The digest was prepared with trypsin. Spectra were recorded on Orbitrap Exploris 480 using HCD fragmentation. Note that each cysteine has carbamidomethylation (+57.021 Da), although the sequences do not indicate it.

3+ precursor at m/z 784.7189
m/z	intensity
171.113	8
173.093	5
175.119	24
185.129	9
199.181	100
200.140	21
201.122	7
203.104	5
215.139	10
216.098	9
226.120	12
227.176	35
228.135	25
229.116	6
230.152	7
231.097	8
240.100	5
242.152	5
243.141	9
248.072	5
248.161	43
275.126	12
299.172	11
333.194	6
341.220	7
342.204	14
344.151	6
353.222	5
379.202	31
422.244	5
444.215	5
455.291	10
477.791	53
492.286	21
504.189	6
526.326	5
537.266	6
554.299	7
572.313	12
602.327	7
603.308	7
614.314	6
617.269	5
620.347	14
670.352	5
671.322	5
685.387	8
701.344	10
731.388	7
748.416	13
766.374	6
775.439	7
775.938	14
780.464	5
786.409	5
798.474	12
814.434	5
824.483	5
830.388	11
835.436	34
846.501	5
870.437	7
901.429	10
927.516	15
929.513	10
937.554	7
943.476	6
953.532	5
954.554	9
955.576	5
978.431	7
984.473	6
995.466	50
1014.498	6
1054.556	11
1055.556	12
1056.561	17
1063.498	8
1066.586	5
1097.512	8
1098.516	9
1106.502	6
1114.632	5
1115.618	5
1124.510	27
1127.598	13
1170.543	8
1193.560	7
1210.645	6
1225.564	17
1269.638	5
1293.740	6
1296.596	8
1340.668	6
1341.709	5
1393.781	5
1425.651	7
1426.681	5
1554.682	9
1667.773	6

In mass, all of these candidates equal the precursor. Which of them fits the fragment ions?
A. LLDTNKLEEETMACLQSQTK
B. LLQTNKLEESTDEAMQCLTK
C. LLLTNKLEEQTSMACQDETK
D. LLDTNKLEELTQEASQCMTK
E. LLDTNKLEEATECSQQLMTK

It's E: LLDTNKLEEATECSQQLMTK. Matches among the b and y ions: 12 for A, 3 for B, 3 for C, 13 for D and 20 for E.

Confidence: firm, 99%
Assigned peaks: int(AT) (173.093), a2 (199.181), int(TE-CO) (203.104), int(TN) (216.098), b2 (227.176), y2-H2O (230.152), int(TE) (231.097), int(QL) (242.152), int(CS) (248.072), y2 (248.161), b3 (342.204), y3 (379.202), y4 (492.286), int(CSQQ) (504.189), y5 (620.347), b6 (685.387), b7-H2O (780.464), b7 (798.474), y7 (835.436), b8 (927.516), y8-NH3 (978.431), y8 (995.466), b9 (1056.561), y18^2+ (1063.498), y9-H2O (1106.502), y9 (1124.510), b10 (1127.598), b11-H2O (1210.645), y10 (1225.564), y11 (1296.596), b12-NH3 (1340.668), y12 (1425.651), y13 (1554.682), y14 (1667.773)